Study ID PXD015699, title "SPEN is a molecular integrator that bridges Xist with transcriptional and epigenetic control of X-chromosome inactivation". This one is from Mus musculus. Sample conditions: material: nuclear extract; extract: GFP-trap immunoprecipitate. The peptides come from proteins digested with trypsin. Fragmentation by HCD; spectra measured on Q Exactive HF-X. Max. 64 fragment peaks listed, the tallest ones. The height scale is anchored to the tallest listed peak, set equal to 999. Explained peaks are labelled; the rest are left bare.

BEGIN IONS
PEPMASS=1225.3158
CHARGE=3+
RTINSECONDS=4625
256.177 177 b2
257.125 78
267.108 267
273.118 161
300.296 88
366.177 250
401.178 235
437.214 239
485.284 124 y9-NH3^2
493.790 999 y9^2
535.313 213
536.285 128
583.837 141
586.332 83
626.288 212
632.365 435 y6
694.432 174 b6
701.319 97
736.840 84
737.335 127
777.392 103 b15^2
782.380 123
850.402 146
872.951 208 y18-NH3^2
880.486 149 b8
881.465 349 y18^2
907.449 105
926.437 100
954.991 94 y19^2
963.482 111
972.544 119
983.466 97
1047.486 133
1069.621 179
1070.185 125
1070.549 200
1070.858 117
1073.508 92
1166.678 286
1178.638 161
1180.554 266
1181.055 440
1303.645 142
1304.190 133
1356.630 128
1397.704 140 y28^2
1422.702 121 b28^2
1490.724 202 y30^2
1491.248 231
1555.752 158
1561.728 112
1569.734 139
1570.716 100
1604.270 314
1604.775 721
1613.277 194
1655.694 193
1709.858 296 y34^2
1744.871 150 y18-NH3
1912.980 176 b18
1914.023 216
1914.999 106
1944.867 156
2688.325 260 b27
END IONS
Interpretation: VRPVLEGESTPSPGFLVFPPGPAGPSDRPTGLSLSR
Chance of being right: 0.60
Precursor neutral mass: 3672.926 Da